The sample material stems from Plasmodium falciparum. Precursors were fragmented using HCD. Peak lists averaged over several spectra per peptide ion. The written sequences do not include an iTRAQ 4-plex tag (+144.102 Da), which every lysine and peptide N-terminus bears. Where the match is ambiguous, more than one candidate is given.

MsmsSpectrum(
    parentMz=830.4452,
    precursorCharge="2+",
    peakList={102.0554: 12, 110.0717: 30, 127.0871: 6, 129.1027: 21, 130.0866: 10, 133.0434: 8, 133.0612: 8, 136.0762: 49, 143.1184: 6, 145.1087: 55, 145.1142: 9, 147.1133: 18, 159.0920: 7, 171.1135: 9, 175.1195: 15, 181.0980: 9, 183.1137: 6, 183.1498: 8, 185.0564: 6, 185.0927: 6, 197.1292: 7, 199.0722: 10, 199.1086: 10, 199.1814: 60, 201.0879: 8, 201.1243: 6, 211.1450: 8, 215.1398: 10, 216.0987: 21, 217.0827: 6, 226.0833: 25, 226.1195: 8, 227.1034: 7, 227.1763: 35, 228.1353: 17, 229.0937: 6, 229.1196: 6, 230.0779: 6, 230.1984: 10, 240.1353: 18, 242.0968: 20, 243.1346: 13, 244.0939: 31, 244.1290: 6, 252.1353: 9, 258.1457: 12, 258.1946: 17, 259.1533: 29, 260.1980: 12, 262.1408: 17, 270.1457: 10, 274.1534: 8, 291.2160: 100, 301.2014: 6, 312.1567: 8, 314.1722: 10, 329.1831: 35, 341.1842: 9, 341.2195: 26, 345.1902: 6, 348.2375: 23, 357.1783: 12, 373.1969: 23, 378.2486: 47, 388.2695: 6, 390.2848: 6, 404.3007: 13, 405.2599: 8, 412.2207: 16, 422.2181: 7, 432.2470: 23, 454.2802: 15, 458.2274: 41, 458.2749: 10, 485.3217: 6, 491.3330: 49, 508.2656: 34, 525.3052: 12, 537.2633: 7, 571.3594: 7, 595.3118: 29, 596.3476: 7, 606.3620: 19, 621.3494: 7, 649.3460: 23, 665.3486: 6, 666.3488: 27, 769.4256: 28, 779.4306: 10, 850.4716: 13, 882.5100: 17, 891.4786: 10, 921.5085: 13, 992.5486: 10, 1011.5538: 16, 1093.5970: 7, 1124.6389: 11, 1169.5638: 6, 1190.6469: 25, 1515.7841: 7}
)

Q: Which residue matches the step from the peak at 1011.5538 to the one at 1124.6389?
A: They sit 113.0851 apart, and that matches leucine or isoleucine (L/I) (residue mass 113.0841).

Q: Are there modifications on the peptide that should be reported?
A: The answer is no.

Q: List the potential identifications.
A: NNYLEIYDLSK
Posterior probability: 0.99
Also possible: n/a

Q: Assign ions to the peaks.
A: 102.0554 = imm E | 136.0762 = imm Y | 145.1087 = cleaved tag | 259.1533 = b1 | 291.2160 = y1 | 373.1969 = b2 | 378.2486 = y2 | 491.3330 = y3 | 508.2656 = a3 | 606.3620 = y4 | 621.3494 = a4 | 649.3460 = b4 | 769.4256 = y5 | 882.5100 = y6 | 891.4786 = b6 | 1011.5538 = y7 | 1124.6389 = y8 | 1169.5638 = b8

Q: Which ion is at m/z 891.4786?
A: m/z 891.4786 is assigned as b6, that is, the first 6 residues (NNYLEI), charge 1+.